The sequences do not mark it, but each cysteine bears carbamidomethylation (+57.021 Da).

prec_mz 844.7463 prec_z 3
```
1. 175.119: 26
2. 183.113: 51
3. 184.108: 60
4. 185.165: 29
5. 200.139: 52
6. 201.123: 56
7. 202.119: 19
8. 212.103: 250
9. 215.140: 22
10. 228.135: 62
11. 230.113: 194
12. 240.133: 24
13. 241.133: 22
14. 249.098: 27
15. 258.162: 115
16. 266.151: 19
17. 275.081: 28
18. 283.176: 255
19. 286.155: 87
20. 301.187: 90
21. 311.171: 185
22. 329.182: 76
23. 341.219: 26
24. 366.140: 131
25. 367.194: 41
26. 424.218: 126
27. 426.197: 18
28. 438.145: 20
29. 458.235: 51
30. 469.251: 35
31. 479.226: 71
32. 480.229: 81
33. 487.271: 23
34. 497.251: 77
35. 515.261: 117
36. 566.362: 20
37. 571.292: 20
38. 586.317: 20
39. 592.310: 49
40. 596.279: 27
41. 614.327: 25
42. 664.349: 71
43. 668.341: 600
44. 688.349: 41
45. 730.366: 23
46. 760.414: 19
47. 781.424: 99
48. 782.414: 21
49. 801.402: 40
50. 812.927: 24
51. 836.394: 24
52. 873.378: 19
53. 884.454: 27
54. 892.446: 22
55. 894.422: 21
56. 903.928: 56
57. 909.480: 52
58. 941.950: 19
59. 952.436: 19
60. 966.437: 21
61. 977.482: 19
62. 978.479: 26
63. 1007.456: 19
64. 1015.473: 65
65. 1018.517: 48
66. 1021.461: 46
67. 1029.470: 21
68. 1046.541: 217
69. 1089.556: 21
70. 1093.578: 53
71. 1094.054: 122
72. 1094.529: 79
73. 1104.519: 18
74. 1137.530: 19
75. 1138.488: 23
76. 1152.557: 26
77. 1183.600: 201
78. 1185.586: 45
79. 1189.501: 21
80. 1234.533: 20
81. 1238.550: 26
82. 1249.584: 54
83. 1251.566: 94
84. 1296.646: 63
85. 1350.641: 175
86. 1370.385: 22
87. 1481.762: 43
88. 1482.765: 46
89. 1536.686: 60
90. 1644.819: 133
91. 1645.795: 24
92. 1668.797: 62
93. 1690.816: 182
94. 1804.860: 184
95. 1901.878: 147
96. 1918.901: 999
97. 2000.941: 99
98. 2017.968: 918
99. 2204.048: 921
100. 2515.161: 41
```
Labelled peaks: 367.19 (y3), 424.22 (y4), 571.29 (y5), 668.34 (y6), 781.42 (y7), 909.48 (y8), 1046.54 (y9), 1183.60 (y10), 592.31 (y10^2), 1481.76 (y13), 1644.82 (y14), 1804.86 (y15), 1918.90 (y16), 2017.97 (y17), 2204.05 (y18), 230.11 (b3), 329.18 (b4), 515.26 (b5), 614.33 (b6), 894.42 (y15-NH3^2), 1901.88 (y16-NH3), 2000.94 (y17-NH3), 212.10 (b3-H2O), 311.17 (b4-H2O), 497.25 (b5-H2O), 202.12 (a3), 301.19 (a4), 183.11 (int(TV-H2O)), 201.12 (int(TV)), 275.08 (int(NC)), 286.16 (int(VW)), 438.15 (int(NCY)), 1482.77 (y13+i)
Call: AGTVWVNCYNALHHQLPFGGYK
Confidence: 99%
Elemental formula: C117H166N32O30S; Calculated monoisotopic mass: 2531.2168 Da; Share of listed intensity explained: 66%; Cleavages seen: 15 of 21; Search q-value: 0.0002; Protein: Aldehyde dehydrogenase (SMACR_08869, A0A8S8ZEQ2); Measured neutral mass: 2531.217 Da; Order not shown by the fragments: A1-T3, N10-L12, G20-K22

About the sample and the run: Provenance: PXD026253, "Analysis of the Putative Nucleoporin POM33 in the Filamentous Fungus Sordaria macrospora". The sample was sourced from Sordaria macrospora. Sample conditions: material: mycelium; medium: biomalt maize medium (BMM), liquid; time: 3 days growth; extract: anti-TagRFP-T pulldown, in-gel tryptic digest. The protease here was trypsin. MS instrument: Q Exactive HF. Fragment peaks have been charge-reduced to 1+ wherever their charge could be determined.